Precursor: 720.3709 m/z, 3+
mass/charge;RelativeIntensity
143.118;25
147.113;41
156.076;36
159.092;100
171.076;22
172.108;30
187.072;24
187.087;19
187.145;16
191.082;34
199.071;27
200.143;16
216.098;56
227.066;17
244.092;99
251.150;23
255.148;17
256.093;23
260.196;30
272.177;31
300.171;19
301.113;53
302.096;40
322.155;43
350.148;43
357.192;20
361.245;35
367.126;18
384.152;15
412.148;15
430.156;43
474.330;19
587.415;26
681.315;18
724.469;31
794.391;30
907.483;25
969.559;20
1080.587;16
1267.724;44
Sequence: [Carbamidomethyl]-ADGEYWLGLQNMHLLTLK (75%)
Peaks accounted for: {"147.113": "y1", "159.092": "W immonium", "187.072": "internal GE", "216.098": "a2", "244.092": "b2", "251.150": "internal HL", "260.196": "y2", "272.177": "internal WL-CO", "300.171": "internal WL", "301.113": "b3", "302.096": "internal DGE", "322.155": "internal YW-CO", "350.148": "internal YW", "357.192": "internal WLG", "361.245": "y3", "412.148": "b4-H2O", "430.156": "b4", "474.330": "y4", "587.415": "y5", "724.469": "y6", "969.559": "y8", "1080.587": "y9-NH3", "1267.724": "y11"}

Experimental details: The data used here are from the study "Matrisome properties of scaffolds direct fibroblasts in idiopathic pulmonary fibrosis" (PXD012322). The sample comes from Homo sapiens. The digestion used trypsin. Instrument: Q Exactive (fragmentation by HCD).